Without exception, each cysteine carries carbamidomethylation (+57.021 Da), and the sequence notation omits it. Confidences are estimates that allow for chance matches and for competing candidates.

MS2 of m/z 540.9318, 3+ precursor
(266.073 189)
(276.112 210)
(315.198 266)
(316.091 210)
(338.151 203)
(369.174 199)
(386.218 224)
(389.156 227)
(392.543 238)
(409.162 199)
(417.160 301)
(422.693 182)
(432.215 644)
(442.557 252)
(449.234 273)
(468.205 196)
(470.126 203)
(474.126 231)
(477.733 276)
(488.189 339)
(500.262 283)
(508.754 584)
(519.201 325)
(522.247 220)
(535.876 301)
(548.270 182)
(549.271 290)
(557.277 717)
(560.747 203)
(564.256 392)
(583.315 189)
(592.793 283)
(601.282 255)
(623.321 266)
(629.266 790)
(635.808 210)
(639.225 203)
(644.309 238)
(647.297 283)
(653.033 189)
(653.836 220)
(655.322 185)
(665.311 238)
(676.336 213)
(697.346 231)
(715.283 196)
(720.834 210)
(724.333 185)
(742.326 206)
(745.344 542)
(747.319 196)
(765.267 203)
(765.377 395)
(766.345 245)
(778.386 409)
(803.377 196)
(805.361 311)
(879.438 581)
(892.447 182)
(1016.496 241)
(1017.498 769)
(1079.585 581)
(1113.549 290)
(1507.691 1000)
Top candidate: LGYSSPHTLTDQSSK
Assignment confidence: 0.99
Mods: none; Error: -3.4 ppm; Cleavages seen: 9 of 14
Assignments:
449.234	y4
508.754	y9²⁺
548.270	y10-H2O²⁺
557.277	y10²⁺
564.256	y5
644.309	y12²⁺
647.297	y6-H2O
665.311	y6
724.333	b7-H2O
745.344	y14-H2O²⁺
778.386	y7
879.438	y8
1016.496	y9
1113.549	y10
1507.691	y14

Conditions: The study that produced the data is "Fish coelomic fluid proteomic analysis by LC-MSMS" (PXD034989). enzyme=trypsin. Mass spectrometer used: timsTOF Pro.